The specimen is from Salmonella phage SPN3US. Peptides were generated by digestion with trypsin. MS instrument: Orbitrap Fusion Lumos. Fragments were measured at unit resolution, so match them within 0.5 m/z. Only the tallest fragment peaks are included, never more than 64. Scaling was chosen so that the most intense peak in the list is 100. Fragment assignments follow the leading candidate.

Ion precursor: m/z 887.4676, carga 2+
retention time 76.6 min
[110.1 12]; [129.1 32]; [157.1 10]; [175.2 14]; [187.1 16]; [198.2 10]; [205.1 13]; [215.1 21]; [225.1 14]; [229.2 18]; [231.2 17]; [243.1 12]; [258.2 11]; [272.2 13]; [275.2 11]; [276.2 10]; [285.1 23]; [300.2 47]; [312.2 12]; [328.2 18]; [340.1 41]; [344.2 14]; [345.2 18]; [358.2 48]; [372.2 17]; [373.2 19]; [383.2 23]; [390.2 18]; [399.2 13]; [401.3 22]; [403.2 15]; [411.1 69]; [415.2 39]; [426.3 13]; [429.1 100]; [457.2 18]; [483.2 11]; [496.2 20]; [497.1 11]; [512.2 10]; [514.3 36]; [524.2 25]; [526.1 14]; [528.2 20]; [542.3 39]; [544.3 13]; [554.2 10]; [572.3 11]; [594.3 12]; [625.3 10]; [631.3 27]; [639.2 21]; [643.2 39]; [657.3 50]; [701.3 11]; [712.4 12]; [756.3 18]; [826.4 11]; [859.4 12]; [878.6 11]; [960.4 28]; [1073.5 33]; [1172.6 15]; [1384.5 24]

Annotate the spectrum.
175.2 is y(1); 272.2 is y(2); 403.2 is y(3); 631.3 is y(5); 859.4 is y(7); 960.4 is y(8); 1073.5 is y(9); 1172.6 is y(10); 1384.5 is y(12); 390.2 is b(3); 701.3 is b(6); 157.1 is y(1)-H2O; 258.2 is b(2)-H2O; 372.2 is b(3)-H2O; 373.2 is b(3)-NH3; 878.6 is p-H2O^2+

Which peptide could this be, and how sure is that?
KFNPDVLTLDVEMPR
Confidence in the match: confident